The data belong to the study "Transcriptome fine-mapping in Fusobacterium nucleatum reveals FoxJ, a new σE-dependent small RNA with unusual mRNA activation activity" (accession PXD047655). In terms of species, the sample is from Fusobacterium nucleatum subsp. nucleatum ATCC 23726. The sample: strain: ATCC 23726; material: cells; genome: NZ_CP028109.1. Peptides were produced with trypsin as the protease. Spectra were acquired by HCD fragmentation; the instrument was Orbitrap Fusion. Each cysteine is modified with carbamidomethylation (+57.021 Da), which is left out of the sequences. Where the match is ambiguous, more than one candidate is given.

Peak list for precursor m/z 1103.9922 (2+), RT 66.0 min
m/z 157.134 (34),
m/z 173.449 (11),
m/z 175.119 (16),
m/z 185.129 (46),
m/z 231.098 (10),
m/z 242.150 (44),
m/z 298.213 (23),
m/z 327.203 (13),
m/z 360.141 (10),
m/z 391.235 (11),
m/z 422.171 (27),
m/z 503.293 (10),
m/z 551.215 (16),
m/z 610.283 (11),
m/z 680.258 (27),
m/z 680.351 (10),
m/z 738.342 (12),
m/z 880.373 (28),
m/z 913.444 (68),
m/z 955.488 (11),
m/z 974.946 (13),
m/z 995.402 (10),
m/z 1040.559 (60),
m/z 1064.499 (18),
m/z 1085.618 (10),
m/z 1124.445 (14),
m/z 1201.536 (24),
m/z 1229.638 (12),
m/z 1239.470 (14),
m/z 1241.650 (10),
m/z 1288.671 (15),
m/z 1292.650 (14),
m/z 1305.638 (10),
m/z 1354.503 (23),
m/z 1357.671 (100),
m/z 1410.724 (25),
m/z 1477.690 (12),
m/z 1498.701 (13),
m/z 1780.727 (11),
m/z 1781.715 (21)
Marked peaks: 422.171 [y3 +CDK] | 551.215 [y4 +E] | 680.258 [y5 +E] | 880.373 [y7 +SI] | 995.402 [y8 +D] | 1124.445 [y9 +E] | 1239.470 [y10 +D] | 1354.503 [y11 +N[Deamidated]] | 1781.715 [y16] | 185.129 [b2 +AI] | 298.213 [b3 +I] | 157.134 [a2]
Leading candidate: AIIQPSGSVN[Deamidated]DEDSIEECDK
Estimated confidence: probable, 95%
Modifications: deamidation on N10
Formula: C89H143N23O40S
Calculated monoisotopic mass: 2205.9583 Da
Explained intensity: 33%
Bond coverage: 11 of 19
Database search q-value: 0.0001
Organism: Fusobacterium nucleatum
Neutral mass: 2205.970 Da